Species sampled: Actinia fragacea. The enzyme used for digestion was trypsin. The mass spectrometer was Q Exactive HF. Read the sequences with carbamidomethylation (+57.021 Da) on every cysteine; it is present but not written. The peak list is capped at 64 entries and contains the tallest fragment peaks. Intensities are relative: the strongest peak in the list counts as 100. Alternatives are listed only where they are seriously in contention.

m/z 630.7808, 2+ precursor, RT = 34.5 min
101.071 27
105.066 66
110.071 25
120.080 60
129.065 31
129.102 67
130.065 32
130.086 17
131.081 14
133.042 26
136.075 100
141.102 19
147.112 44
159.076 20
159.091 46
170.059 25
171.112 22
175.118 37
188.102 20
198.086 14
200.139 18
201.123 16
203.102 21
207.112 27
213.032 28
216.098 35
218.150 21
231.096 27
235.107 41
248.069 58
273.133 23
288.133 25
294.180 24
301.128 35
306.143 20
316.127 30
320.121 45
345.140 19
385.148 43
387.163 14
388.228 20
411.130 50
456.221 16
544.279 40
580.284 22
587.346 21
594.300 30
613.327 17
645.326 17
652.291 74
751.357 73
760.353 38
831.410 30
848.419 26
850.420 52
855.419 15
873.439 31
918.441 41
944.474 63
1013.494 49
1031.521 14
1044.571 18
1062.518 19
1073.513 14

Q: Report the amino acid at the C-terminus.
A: Lysine, symbol K.

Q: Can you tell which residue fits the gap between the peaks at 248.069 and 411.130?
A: The residue matching the gap of 163.061 is tyrosine (Y), residue mass 163.063.

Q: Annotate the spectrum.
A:
- imm(Y), 136.075
- y6, 652.291
- y7, 751.357
- y1-H2O, 129.102
- imm(F), 120.080
- b2, 248.069
- y8, 850.420
- b3, 411.130
- y9, 1013.494
- y1, 147.112
- imm(C(cam)), 133.042
- y2, 294.180
- y1-NH3, 130.086

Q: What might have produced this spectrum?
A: SCYVVGGEDFK
ID confidence: 99%

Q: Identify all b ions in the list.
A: b2 and b3.